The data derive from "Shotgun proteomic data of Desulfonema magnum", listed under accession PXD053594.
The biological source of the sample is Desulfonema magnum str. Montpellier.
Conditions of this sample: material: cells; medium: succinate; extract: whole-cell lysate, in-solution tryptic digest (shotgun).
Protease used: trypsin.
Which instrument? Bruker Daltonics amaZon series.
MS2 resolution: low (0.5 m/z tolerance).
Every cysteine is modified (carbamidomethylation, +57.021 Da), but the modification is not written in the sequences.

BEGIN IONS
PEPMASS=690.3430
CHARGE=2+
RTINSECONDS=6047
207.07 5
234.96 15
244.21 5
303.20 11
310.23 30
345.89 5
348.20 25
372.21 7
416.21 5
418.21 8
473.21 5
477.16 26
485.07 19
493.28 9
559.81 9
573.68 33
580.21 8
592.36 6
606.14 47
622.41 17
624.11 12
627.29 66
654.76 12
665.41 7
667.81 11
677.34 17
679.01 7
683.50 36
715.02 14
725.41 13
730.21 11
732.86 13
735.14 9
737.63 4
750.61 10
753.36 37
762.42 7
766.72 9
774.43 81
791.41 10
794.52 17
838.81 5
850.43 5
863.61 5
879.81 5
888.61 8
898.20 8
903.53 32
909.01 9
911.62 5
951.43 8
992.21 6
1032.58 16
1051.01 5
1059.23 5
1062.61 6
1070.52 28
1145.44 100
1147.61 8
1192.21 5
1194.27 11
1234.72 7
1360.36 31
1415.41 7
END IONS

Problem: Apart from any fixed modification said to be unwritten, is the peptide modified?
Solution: Negative.

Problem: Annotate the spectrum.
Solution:
mz,ion
310.23,y2 +YK
473.21,y3 +Y
627.29,y5 +PG
774.43,y6 +F
903.53,y7 +E
1032.58,y8 +E
1145.44,y9 +L
573.68,y9^2
654.76,y10^2 +Y
234.96,b2 +AY
348.20,b3 +L
477.16,b4 +E
606.14,b5 +E
753.36,b6 +F
850.43,b7 +P
1070.52,b9 +GY
207.07,a2
725.41,a6

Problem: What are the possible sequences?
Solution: {"AYLEEFPGYYK": "secure, 99%"}

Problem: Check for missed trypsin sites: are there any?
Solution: No site was missed.